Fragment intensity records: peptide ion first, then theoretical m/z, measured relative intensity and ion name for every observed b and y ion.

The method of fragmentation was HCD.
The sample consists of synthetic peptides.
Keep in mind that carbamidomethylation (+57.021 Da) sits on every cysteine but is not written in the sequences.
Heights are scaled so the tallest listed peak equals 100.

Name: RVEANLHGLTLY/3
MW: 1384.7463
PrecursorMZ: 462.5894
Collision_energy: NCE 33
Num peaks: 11
182.081 57 y1
295.165 2 y2
410.725 35 b7++
439.236 100 b8++
495.778 27 b9++
546.301 14 b10++
570.299 10 b5
602.844 4 b11++
683.383 38 b6
820.442 7 b7
877.464 3 b8

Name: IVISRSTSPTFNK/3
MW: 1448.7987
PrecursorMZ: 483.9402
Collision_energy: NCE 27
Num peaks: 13
147.113 2 y1
213.160 12 b2
261.156 3 y2
303.666 2 y5++
408.224 1 y3
509.272 1 y4
562.788 9 y10++
606.325 3 y5
619.330 100 y11++
668.865 28 y12++
693.357 1 y6
844.489 1 b8
881.436 1 y8

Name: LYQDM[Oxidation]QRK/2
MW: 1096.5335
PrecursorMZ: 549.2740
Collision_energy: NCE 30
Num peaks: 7
147.113 38 y1
277.155 40 b2
411.200 48 y6++
492.732 92 y7++
693.335 64 y5
821.393 100 y6
984.457 17 y7

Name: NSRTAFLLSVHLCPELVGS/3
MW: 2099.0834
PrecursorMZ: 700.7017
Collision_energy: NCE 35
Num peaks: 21
106.050 9 y1
163.071 34 y2
262.140 6 y3
452.256 4 b8++
459.231 4 b4
495.772 7 b9++
530.268 6 b5
613.836 80 b11++
670.378 50 b12++
677.337 21 b6
750.393 100 b13++
790.421 26 b7
863.441 99 b15++
874.434 7 y8
903.505 13 b8
919.983 17 b16++
969.517 7 b17++
990.537 15 b9
1089.605 63 b10
1226.664 14 b11
1339.748 16 b12

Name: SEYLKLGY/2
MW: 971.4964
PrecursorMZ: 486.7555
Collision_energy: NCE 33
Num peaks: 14
182.081 25 y1
217.082 100 b2
239.103 15 y2
297.186 1 y5++
352.187 13 y3
378.718 5 y6++
380.145 15 b3
480.282 88 y4
493.229 2 b4
593.366 51 y5
734.408 2 b6
756.429 42 y6
791.430 2 b7
885.472 2 y7